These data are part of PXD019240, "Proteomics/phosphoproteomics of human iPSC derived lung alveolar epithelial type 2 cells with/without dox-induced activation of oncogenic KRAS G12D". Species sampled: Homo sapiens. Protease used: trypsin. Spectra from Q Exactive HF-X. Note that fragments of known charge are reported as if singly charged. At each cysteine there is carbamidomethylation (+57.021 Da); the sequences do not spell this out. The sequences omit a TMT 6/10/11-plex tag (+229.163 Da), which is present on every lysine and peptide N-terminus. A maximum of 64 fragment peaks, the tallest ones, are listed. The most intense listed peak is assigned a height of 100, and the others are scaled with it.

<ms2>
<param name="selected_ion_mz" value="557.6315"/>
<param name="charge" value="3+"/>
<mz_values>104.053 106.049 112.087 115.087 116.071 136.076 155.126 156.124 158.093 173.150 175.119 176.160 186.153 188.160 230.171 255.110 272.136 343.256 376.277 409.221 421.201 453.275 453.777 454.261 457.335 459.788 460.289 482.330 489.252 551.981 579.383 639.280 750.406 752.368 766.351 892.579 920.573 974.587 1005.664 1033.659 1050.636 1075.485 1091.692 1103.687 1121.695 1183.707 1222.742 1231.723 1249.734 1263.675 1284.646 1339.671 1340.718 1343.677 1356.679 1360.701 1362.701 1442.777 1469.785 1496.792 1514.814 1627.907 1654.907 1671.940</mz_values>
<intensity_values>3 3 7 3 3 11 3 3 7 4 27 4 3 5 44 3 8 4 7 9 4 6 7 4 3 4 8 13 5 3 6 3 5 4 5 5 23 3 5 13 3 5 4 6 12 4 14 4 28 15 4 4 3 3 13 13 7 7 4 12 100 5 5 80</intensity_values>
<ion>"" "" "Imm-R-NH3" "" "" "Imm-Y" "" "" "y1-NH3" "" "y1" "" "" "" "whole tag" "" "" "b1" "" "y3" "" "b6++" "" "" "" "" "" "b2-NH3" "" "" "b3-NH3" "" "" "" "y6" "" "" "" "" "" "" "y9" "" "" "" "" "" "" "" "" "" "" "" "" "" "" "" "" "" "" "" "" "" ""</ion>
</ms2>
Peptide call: LRPPPDNQDAYR (0.90)
Modified residues: only the fixed ones | Formula: C70[13C]4H116N21[15N]O22 | Share of listed intensity explained: 22% | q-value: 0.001 | From protein: Transcription initiation factor TFIID subunit 6 (TAF6, P49848) | Measured neutral mass: 1669.873 Da | Stretches of unproven order: R2-P3, P4-D6, N7-D9, A10-Y11